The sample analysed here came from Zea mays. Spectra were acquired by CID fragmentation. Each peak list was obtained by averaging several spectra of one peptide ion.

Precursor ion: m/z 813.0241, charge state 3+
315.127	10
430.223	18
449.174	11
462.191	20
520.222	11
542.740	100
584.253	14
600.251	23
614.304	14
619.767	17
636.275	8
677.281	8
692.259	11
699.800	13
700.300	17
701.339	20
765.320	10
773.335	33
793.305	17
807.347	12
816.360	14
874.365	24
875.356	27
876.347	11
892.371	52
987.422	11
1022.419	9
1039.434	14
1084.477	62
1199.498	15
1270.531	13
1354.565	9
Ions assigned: y4 430.223, y6 614.304, y7 701.339, y8 816.360, y10 987.422, y11 1084.477, y11^2 542.740, y12 1199.498, y12^2 600.251, y13 1270.531, y14^2 699.800, y15^2 773.335, b3 449.174, b5 692.259, b6 793.305, b7 892.371, b8 1039.434, b7-H2O 874.365, b8-NH3 1022.419, internal-QAD 315.127, internal-FQAD 462.191, y14^2 iso1 700.300
Candidates:
- FWDENTVFQADPGNDSPSPGEK (secure, 99%)
PTMs: none